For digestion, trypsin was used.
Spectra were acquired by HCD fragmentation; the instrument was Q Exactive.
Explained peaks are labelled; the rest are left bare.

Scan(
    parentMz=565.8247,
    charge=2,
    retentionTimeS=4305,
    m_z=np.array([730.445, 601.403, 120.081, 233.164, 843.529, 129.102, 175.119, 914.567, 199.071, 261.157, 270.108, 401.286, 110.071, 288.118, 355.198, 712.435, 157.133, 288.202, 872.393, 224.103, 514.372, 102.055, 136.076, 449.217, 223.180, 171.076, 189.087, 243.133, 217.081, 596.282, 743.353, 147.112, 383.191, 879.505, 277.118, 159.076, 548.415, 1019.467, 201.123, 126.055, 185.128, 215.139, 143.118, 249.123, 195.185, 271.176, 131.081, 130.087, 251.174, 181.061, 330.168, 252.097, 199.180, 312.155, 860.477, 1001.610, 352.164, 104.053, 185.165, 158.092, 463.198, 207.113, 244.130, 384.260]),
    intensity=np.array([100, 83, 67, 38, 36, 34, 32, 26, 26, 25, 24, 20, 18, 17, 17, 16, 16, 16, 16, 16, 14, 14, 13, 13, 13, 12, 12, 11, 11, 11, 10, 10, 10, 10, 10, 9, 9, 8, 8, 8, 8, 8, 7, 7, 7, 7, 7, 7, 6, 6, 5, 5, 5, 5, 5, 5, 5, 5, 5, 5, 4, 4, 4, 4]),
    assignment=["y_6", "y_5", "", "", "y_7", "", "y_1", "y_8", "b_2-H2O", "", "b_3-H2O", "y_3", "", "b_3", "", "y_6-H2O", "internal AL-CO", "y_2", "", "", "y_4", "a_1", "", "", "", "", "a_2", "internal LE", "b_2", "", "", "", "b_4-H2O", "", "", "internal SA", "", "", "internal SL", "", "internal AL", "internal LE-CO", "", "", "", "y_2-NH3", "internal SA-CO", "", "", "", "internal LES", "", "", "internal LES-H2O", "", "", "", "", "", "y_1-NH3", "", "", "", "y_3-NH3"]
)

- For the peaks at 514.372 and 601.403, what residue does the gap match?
  The observed gap, 87.031, agrees with the residue mass of serine (S), 87.032.

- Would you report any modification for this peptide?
  No, there is none to report.

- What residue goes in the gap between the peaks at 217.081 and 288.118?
  Observed 71.037, residue mass 71.037, matched to alanine (A).

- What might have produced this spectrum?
  ESALESLLLR
Estimated probability: 99%